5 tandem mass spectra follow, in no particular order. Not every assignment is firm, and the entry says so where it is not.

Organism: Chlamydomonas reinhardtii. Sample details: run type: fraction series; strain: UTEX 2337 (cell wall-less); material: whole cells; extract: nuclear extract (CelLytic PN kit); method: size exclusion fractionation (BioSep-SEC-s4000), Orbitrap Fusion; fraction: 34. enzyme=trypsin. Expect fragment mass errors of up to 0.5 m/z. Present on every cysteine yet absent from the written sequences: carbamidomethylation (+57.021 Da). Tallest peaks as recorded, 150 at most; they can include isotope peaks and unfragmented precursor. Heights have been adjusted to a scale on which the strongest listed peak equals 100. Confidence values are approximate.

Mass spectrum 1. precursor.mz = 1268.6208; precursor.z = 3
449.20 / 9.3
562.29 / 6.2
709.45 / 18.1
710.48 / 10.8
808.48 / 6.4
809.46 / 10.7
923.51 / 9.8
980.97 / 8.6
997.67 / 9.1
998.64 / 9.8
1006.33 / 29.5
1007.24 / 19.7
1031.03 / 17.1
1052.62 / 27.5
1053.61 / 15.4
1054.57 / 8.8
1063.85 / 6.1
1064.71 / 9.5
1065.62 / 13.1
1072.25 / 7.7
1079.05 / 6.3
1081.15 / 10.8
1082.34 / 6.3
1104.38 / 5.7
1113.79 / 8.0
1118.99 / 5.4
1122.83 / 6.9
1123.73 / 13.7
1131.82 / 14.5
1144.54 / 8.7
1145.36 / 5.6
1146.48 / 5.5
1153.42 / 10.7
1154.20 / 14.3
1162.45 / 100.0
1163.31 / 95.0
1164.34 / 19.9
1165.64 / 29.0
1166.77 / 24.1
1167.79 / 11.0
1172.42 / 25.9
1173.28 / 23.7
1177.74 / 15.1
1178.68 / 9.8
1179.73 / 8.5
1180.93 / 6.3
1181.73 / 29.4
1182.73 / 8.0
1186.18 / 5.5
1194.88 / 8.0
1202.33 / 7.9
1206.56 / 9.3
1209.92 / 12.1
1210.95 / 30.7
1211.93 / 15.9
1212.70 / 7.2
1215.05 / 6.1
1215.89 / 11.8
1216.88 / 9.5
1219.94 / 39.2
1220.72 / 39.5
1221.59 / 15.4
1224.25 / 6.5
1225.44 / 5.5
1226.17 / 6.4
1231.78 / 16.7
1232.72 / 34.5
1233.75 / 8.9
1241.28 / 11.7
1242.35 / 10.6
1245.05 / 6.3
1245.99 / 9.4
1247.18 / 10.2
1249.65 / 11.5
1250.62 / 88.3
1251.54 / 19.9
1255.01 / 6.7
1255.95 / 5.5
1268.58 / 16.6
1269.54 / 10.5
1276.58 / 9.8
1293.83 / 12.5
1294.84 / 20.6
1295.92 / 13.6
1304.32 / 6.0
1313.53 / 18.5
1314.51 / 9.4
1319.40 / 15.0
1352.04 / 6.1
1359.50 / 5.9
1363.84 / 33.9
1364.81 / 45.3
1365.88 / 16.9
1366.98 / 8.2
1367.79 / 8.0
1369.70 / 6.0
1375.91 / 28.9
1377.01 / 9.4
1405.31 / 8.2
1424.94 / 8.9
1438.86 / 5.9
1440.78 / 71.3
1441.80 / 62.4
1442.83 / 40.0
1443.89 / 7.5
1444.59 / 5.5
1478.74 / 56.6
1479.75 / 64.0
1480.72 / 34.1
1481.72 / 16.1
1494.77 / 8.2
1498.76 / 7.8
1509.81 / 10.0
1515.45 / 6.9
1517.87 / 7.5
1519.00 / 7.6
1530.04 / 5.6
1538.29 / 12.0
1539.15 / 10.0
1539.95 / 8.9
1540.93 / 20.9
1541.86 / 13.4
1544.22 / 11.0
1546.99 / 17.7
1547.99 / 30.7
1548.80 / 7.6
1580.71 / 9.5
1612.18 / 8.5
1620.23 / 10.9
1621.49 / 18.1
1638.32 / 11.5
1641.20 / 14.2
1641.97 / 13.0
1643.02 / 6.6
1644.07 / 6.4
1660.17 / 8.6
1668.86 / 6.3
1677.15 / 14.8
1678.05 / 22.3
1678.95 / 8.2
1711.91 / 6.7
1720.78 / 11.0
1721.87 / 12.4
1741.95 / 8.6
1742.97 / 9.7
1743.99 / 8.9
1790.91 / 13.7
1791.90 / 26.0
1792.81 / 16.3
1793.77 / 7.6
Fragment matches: 449.20 [y4]; 562.29 [y5 +L]; 709.45 [y6 +F]; 808.48 [y7 +V]; 923.51 [y8 +D]; 1052.62 [y9 +E]; 1165.64 [y10 +L]; 1293.83 [y11 +Q]; 1440.78 [y12 +F]; 1741.95 [y15 +TTV]; 1006.33 [y18^2 +PAT]; 1063.85 [y19^2 +N(deam)]; 1162.45 [y21^2 +PT]; 1219.94 [y22^2 +D]; 1313.53 [y23^2 +W]; 1369.70 [y24^2 +L]; 1210.95 [y31^3]; 1177.74 [b10]; 1363.84 [b11 +W]; 1478.74 [b12 +D]; 1791.90 [b15 +PTN(deam)]; 1031.03 [b18^2 +PAT]; 1181.73 [b21^2 +TTV]; 1319.40 [b23^2 +FQ]; 1375.91 [b24^2 +L]; 1304.32 [y23-18^2]; 1538.29 [b27-18^2]; 1711.91 [b30-18^2]; 710.48 [y6 M+1]; 1053.61 [y9 M+1]; 1166.77 [y10 M+1]; 1178.68 [b10 M+1]; 1441.80 [y12 M+1]; 1479.75 [b12 M+1]; 1742.97 [y15 M+1]; 1792.81 [b15 M+1]
Peptide call: DGIKNPFYELWDPTN(deam)PATTTVFQLEDVFLSNTK isolated at M+2
Certainty: 50%
Could also be: DGIKN(deam)PFYELWDPTNPATTTVFQLEDVFLSNTK isolated at M+2, probability 35%

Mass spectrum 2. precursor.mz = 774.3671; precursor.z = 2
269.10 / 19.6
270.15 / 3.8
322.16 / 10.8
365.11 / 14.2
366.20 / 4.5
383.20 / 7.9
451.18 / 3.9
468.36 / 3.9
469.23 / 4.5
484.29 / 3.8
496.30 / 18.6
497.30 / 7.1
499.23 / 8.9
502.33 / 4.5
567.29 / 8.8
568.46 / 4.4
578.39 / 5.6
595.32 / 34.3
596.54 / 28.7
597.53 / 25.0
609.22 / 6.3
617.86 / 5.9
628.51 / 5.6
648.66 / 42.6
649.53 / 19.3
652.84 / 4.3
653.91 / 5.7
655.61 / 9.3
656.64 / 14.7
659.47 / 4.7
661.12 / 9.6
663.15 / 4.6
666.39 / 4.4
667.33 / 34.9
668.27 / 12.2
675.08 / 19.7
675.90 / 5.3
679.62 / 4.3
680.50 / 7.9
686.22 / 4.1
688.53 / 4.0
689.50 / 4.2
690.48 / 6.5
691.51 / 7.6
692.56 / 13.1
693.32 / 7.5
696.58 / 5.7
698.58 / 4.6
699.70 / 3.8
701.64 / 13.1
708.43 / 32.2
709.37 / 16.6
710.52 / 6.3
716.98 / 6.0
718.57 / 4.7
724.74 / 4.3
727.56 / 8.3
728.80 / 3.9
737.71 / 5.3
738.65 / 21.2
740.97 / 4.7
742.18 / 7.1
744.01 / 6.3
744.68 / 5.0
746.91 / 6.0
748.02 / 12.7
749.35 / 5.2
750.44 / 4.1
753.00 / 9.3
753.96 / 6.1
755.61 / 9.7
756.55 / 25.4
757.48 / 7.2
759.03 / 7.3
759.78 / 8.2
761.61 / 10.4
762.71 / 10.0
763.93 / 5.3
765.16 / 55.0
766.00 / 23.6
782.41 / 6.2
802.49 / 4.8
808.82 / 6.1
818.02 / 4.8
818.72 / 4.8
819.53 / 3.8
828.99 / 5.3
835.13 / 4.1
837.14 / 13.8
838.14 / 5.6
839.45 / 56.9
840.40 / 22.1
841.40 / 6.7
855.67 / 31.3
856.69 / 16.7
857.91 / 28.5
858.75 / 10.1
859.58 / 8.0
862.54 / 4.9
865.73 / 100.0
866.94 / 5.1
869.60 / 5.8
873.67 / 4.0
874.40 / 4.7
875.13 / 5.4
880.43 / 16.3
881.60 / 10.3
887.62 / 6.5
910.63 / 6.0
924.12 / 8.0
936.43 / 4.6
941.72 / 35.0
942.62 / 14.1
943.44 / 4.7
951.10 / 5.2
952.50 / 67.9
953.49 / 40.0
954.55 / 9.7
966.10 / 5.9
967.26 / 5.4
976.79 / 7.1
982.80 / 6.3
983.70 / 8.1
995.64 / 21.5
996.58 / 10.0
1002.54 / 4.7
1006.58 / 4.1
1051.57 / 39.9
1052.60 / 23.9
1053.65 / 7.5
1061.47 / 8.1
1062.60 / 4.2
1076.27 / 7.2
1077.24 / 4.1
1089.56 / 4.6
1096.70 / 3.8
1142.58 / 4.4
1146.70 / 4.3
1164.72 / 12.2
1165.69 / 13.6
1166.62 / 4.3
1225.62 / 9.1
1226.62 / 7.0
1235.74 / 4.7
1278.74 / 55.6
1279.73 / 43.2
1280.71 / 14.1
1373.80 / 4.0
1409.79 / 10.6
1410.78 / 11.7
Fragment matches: 322.16 [y2 +FR]; 451.18 [y3 +E]; 667.33 [y5 +SE]; 782.41 [y6 +D]; 839.45 [y7 +G]; 952.50 [y8 +L]; 1051.57 [y9 +V]; 1164.72 [y10 +L]; 1278.74 [y11 +N]; 1409.79 [y12 +M]; 269.10 [b2 +HM]; 383.20 [b3 +N]; 496.30 [b4 +L]; 595.32 [b5 +V]; 708.43 [b6 +L]; 880.43 [b8 +GD]; 1225.62 [b11 +SEE]; 1146.70 [y10-18]; 365.11 [b3-18]; 578.39 [b5-17]; 690.48 [b6-18]; 862.54 [b8-18]; 567.29 [a5]; 765.16 [parent-18^2]; 497.30 [b4 M+1]; 668.27 [y5 M+1]; 709.37 [b6 M+1]; 840.40 [y7 M+1]; 881.60 [b8 M+1]; 953.49 [y8 M+1]; 1052.60 [y9 M+1]; 1226.62 [b11 M+1]; 1279.73 [y11 M+1]
Peptide call: HMNLVLGDSEEFR isolated at M+1
Certainty: 99%
Could also be: none
Mods: none | Monoisotopic mass: 1545.7246 Da | Cleavages seen: 10 of 12 | Residues whose order the peaks leave open: S9-E10, F12-R13

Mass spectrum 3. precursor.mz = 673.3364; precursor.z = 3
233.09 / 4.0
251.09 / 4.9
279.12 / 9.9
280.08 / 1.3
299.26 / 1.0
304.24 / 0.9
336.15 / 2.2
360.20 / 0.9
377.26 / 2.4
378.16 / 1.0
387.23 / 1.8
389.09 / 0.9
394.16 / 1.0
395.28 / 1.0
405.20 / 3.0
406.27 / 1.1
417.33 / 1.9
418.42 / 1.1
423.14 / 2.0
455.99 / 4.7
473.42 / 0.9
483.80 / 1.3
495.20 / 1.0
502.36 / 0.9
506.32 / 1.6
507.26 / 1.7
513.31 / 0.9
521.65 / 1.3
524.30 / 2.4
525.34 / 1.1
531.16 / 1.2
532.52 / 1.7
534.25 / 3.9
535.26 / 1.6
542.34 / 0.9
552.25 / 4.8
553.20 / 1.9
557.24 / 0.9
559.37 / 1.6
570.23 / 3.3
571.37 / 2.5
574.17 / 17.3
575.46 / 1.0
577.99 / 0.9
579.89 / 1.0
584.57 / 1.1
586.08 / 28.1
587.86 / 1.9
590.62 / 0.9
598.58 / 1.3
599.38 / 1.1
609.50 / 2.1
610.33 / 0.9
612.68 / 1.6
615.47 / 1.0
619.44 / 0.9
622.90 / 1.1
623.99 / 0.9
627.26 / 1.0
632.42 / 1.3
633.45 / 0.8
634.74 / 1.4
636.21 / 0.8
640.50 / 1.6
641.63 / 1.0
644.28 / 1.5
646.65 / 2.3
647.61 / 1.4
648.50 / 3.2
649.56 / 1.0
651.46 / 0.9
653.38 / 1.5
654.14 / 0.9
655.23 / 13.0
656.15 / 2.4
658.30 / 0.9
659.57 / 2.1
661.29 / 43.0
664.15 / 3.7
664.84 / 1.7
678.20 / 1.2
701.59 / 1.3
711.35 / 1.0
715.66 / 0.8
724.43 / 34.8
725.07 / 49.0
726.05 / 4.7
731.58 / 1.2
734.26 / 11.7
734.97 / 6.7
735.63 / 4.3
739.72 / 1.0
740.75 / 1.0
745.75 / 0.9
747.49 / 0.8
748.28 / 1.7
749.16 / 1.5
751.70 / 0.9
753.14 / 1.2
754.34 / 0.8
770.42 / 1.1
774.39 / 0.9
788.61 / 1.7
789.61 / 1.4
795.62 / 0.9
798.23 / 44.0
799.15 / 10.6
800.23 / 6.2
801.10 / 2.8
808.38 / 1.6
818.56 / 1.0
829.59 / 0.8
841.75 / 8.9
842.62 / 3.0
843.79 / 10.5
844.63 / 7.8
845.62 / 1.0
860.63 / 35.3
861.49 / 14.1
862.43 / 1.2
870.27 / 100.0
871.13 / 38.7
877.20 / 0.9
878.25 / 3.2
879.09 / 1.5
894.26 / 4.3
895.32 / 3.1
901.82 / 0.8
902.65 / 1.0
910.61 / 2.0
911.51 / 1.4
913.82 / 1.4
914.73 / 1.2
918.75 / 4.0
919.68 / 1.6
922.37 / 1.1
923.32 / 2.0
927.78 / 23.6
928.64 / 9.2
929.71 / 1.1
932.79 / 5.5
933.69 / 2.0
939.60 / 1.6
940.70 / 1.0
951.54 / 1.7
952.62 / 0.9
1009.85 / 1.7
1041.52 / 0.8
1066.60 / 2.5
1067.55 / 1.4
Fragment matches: 724.43 [y13^2]; 798.23 [y14^2 +F]; 841.75 [y15^2 +S]; 870.27 [y16^2 +G]; 927.78 [y17^2 +D]; 279.12 [b2 +YD]; 336.15 [b3 +G]; 570.23 [b5 +SF]; 405.20 [b4-18]; 552.25 [b5-18]; 251.09 [a2]; 406.27 [b4-18 M+1]; 553.20 [b5-18 M+1]
Peptide call: YDGSFPAYIGIFDKPAQK isolated at M+1
Certainty: 90%
Could also be: none
Mods: none | Monoisotopic mass: 2015.9993 Da | Cleavages seen: 5 of 17 | Residues whose order the peaks leave open: P6-K18

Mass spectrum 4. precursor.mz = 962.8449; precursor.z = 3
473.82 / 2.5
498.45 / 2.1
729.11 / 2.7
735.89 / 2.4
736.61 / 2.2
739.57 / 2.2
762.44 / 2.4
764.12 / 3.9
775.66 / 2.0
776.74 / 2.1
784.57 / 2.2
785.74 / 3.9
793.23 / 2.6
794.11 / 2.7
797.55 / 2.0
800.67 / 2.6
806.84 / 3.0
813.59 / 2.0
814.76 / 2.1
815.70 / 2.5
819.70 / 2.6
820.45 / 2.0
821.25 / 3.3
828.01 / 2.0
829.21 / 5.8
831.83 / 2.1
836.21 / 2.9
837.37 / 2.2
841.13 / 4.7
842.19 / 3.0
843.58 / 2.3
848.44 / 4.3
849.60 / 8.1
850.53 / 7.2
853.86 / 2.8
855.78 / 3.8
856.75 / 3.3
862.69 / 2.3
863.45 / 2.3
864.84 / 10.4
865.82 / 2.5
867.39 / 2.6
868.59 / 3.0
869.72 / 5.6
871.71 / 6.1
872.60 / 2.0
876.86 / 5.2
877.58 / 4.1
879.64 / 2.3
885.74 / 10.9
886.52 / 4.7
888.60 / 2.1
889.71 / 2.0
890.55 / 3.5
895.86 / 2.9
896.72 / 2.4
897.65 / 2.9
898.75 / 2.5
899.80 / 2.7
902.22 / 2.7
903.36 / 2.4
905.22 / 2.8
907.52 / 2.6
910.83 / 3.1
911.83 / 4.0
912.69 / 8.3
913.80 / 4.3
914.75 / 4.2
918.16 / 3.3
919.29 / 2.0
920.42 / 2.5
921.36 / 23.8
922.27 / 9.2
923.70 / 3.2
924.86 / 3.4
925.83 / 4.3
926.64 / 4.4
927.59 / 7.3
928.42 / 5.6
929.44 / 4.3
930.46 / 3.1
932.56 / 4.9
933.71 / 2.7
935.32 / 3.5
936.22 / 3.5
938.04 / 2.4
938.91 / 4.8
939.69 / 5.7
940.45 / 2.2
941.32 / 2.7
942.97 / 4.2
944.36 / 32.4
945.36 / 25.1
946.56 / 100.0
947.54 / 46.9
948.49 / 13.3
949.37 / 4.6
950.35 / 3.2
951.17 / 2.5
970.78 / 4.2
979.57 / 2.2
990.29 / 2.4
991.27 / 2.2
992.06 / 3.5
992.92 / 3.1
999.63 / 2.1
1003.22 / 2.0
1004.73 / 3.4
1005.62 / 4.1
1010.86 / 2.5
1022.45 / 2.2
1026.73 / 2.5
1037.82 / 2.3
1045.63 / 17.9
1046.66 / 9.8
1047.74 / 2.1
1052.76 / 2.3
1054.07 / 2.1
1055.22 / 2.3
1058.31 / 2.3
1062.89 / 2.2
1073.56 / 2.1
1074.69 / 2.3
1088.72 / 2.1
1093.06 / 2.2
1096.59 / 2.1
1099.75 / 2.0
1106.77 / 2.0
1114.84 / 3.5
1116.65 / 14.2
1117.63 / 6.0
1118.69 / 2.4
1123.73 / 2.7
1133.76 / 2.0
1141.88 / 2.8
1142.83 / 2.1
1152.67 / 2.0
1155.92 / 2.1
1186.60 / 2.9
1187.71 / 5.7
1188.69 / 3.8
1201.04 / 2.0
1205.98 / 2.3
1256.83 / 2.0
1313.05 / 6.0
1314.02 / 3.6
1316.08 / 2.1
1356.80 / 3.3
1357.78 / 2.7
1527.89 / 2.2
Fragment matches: 762.44 [y7]; 849.60 [y8 +S]; 946.56 [y9 +P]; 1045.63 [y10 +V]; 1116.65 [y11 +A]; 1187.71 [y12 +A]; 498.45 [b4]; 885.74 [b16^2]; 921.36 [b17^2 +A]; 947.54 [y9 M+1]; 1046.66 [y10 M+1]; 1117.63 [y11 M+1]; 1188.69 [y12 M+1]
Peptide call: LRLDSFLVEQIAAELAAVPSSAQDVSR isolated at M+1
Certainty: 80%
Could also be: LRLDSFLVEQ(deam)IAAELAAVPSSAQDVSR, probability 10%

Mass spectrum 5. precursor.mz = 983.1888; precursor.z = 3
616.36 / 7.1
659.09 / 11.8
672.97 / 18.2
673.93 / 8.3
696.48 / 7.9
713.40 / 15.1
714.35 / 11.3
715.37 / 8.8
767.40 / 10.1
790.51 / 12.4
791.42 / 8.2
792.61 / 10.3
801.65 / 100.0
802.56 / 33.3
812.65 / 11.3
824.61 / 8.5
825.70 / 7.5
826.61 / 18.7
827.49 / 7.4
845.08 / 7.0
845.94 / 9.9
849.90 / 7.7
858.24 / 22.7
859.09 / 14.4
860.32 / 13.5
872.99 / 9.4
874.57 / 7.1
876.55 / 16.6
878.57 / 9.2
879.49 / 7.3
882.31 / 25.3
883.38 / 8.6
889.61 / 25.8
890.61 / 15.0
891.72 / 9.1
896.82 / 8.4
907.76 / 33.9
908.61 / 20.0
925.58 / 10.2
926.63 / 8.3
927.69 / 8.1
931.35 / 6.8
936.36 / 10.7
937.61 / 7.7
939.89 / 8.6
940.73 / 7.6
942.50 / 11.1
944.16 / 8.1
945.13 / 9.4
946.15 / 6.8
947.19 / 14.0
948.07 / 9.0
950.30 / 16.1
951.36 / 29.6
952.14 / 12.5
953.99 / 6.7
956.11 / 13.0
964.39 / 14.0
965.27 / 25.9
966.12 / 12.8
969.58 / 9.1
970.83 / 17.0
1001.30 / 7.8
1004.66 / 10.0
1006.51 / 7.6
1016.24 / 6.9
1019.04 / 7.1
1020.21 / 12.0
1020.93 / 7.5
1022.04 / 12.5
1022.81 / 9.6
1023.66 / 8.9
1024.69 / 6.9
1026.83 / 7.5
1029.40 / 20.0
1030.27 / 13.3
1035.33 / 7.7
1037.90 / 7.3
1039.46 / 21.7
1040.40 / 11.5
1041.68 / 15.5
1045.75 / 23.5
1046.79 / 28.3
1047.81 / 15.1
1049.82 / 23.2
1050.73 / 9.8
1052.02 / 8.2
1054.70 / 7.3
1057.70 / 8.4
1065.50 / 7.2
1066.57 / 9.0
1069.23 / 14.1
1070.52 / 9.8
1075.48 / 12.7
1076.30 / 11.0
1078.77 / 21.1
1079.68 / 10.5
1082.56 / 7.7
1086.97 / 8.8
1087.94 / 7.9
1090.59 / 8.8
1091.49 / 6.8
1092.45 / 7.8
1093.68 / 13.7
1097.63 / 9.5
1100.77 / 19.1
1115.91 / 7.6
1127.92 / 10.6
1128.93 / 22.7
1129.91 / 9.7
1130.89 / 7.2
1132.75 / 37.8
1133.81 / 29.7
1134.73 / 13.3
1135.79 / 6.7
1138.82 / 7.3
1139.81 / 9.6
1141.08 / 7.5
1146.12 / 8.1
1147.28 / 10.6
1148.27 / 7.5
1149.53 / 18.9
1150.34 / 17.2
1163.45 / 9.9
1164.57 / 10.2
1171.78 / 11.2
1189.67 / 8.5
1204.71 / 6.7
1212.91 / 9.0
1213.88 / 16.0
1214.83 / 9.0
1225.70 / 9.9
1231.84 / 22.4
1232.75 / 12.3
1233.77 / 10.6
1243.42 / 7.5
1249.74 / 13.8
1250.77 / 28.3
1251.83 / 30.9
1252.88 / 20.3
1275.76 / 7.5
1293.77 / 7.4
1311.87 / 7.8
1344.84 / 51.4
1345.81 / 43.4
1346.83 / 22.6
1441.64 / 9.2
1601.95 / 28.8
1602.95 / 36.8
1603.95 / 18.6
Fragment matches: 790.51 [y8]; 889.61 [y9 +V]; 1045.75 [y11 +GV]; 1132.75 [y12 +S]; 1231.84 [y13 +V]; 1601.95 [y17]; 801.65 [y17^2]; 1100.77 [y22^2]; 1149.53 [y23^2 +P]; 874.57 [b8]; 1344.84 [b12]; 907.76 [b17^2]; 951.36 [b18^2 +S]; 1029.40 [b20^2 +GV]; 1078.77 [b21^2 +V]; 1243.42 [b24^2 +TEV]; 969.58 [b9-18]; 858.24 [y18^2 or b16^2]; 890.61 [y9 M+1]; 1133.81 [y12 M+1]; 1232.75 [y13 M+1]; 1345.81 [b12 M+1]
Peptide call: GGYQDKPKLPFIPGSEVSGVVTEVASGVK isolated at M+2
Certainty: 90%
Could also be: none
Mods: none | Monoisotopic mass: 2944.5546 Da | Cleavages seen: 10 of 28 | Residues whose order the peaks leave open: G1-K6, L9-I12, P13-E16, G19-V20, T22-V24, A25-K29